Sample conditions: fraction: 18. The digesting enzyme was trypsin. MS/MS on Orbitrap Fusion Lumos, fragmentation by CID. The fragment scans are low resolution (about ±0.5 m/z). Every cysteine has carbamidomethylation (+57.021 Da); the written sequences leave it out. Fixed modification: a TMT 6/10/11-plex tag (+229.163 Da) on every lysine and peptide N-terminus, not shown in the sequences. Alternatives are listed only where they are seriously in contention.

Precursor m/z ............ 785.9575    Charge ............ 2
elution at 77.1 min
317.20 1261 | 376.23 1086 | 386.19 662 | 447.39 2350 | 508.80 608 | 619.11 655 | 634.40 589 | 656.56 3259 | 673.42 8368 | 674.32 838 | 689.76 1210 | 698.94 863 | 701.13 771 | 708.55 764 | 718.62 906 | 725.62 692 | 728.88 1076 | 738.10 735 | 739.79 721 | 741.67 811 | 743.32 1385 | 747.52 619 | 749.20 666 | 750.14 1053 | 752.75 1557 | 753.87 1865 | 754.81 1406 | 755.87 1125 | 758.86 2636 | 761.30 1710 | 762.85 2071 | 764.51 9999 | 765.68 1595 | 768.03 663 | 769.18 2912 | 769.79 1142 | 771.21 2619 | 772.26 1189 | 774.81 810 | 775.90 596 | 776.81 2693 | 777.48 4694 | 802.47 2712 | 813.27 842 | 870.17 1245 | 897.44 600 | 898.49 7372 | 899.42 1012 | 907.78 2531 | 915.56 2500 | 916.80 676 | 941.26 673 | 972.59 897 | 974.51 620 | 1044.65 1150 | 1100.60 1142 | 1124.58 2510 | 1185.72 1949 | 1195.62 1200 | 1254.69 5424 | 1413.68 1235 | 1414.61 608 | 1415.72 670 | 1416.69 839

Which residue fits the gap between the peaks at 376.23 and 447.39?
The step is 71.16; alanine (A) has residue mass 71.04 and matches it.

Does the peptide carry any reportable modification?
No, nothing to report.

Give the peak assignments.
376.23 y1 +K; 447.39 y2 +A; 673.42 y4 +PE; 802.47 y5 +E; 915.56 y6 +L; 1044.65 y7 +E; 1254.69 y9 +PL; 317.20 b1 +S; 656.56 b4 +PLE; 898.49 b6 +LE; 1124.58 b8 +PE; 1195.62 b9 +A; 897.44 y6-H2O; 386.19 a2; 776.81 precursor-H2O(2+); 674.32 y4 M+1; 899.42 b6 M+1

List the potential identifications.
1. SPLELEPEAK | 99%

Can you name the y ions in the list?
y1, y2, y4, y5, y6, y7 and y9.